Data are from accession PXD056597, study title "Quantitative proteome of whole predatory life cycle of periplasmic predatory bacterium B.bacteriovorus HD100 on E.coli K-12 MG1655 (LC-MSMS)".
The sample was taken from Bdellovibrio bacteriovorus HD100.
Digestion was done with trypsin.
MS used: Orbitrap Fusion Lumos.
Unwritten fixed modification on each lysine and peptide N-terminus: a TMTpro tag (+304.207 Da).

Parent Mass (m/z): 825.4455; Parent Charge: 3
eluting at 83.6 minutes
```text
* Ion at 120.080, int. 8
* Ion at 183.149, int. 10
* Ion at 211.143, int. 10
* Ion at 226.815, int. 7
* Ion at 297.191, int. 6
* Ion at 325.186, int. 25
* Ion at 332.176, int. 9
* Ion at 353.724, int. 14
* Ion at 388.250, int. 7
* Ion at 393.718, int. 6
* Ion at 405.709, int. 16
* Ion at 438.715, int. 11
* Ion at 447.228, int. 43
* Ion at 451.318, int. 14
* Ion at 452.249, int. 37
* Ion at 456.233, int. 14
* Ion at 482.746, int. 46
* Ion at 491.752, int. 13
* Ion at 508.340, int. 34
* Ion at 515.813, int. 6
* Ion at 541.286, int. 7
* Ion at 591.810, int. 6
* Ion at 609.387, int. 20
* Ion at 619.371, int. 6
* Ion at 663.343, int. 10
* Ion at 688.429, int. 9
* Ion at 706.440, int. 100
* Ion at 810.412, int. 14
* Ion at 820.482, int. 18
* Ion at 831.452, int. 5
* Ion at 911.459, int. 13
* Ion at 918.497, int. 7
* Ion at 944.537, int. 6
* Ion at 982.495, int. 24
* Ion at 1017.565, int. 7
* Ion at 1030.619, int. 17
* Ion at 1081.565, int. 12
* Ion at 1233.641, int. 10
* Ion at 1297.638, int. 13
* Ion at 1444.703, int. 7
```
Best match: M(ox)PNFTAVTDFPLNPTGK
Conf.: almost certain
PTMs: oxidation on M1
Elemental formula: C100[13C]14H178N22[15N]4O32S
Calculated mass: 2473.3172 Da
Share of listed intensity explained: 68%
Source protein: EF-hand domain-containing protein (Bd2723, Q6MJP7)
Residues: 229-245
Order not fixed by the main ion series: P2-N3, T8-D9, P11-L12
Fragment ions:
451.318 y1
508.340 y2
609.387 y3
706.440 y4
353.724 y4^2
820.482 y5
1030.619 y7
515.813 y7^2
452.249 b1
663.343 b3
810.412 b4
911.459 b5
982.495 b6
1081.565 b7
1297.638 b9
1444.703 b10
688.429 y4-H2O
918.497 b6-CH4SO
1017.565 b7-CH4SO
1233.641 b9-CH4SO
183.149 internal-PL-CO
211.143 internal-PL
325.186 internal-PLN
120.080 immonium F